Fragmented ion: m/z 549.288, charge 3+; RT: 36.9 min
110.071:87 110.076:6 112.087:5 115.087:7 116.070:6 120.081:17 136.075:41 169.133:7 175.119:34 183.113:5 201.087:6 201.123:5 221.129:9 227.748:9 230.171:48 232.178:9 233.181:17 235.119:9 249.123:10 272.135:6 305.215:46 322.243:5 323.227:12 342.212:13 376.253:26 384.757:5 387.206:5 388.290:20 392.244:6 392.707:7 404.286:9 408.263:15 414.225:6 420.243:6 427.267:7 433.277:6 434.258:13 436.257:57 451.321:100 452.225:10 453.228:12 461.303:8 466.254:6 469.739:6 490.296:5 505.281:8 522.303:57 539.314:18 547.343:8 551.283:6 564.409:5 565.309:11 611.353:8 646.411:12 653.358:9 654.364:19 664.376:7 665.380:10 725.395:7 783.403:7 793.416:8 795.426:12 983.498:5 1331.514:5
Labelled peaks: 112.087: Imm-R-NH3; 136.075: Imm-Y; 175.119: y1; 272.135: y2-NH3; 305.215: whole tag; 376.253: b1; 452.225: y3; 539.314: b2; 565.309: y4; 653.358: b3; 664.376: y5; 793.416: y6
Candidate: [TMTpro]-AYNEAEVLYNR (prob. 0.99)
PTMs: a TMTpro tag on the N-terminus | Matched intensity: 23% | Backbone bonds with an ion: 8 of 10 | Protein match: Structural maintenance of chromosomes protein 6 (SMC6, Q96SB8) | Neutral mass: 1644.842 Da

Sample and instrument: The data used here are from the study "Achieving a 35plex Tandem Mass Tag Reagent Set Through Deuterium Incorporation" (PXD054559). This one is from Homo sapiens. Recorded for this sample: material: cells. Proteolysis: trypsin. Peptides were fragmented with HCD.